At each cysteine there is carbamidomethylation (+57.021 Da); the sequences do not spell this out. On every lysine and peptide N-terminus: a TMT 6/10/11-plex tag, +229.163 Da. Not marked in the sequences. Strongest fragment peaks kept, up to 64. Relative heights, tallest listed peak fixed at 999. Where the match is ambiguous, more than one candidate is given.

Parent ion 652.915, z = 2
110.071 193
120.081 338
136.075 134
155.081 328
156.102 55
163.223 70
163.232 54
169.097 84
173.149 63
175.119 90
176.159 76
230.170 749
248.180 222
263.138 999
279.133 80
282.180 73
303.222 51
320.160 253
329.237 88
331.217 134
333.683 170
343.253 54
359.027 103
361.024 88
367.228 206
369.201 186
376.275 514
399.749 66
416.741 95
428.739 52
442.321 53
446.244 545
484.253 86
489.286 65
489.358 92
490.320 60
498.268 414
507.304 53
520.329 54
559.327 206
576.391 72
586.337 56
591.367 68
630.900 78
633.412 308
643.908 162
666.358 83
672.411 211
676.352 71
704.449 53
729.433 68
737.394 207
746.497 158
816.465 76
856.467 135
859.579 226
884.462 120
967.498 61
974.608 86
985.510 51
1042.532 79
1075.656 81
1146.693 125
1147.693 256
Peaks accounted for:
230.170  intact tag
446.244  b2
376.275  y1
633.412  y4
859.579  y6
672.411  b4
559.327  b3
643.908  precursor-H2O++
746.497  y5
331.217  b1
489.358  y2
974.608  y7
816.465  b6
576.391  y3
729.433  b5
303.222  a1
Best hit: TDLLGSLK - near certain, 99%
Formula: C53[13C]8H107N11[15N]2O17
Theoretical neutral mass: 1303.8117 Da
Backbone bonds with an ion: 7 of 7
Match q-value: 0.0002
Measured neutral mass: 1303.815 Da
Order not shown by the fragments: none

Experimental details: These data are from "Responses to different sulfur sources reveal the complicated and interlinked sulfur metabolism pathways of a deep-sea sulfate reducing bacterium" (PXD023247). Sample organism: Oceanidesulfovibrio marinus. The sample: run type: fraction series; strain: CS1; material: cells. The digesting enzyme was trypsin. MS instrument: Q Exactive Plus | fragmentation: HCD.